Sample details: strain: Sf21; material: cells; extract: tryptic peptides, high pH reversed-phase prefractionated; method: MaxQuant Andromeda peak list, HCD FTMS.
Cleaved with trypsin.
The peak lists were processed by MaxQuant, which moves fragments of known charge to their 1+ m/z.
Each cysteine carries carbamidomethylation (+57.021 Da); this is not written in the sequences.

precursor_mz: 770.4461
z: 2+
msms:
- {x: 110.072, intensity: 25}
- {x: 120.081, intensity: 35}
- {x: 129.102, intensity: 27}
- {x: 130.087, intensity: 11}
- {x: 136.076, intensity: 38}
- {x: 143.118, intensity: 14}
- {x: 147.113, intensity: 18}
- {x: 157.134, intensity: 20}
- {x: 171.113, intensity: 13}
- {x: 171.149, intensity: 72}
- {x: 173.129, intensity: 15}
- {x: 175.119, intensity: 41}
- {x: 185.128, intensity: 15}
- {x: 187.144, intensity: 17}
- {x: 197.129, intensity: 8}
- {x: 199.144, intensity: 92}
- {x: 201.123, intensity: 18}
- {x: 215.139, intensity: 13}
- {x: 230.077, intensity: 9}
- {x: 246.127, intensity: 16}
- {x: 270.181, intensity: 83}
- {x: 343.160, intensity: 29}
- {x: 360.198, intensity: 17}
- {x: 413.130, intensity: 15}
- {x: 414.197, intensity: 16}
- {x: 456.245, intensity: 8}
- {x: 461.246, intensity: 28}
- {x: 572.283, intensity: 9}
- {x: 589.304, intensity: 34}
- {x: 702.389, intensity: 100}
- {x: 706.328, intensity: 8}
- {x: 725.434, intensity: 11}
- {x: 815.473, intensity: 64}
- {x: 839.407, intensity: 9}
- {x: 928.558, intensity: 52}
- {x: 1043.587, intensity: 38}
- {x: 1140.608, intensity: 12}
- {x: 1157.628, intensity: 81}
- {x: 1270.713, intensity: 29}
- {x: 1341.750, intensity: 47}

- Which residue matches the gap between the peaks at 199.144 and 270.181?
  The gap amounts to 71.037; the matching residue is alanine (A) at residue mass 71.037.

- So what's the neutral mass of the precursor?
  1538.878 Da, which is the difference m/z − 1.00728 multiplied by 2.

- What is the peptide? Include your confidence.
  VVALNDLILQTGQR
How sure: firm
Runners-up: none

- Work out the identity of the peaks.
  702.389 (y6+) | 199.144 (b2+) | 270.181 (b3+) | 1157.628 (y10+) | 171.149 (a2+) | 815.473 (y7+) | 928.558 (y8+) | 1341.750 (y12+) | 175.119 (y1+) | 1043.587 (y9+) | 589.304 (y5+) | 343.160 (internal LND) | 1270.713 (y11+) | 461.246 (y4+) | 157.134 (internal AL-CO) | 360.198 (y3+) | 414.197 (internal ALND) | 185.128 (internal AL) | 143.118 (internal VA-CO) | 171.113 (internal VA) | 1140.608 (y10-NH3+) | 230.077 (internal ND) | 572.283 (y5-NH3+) | 456.245 (internal LNDL)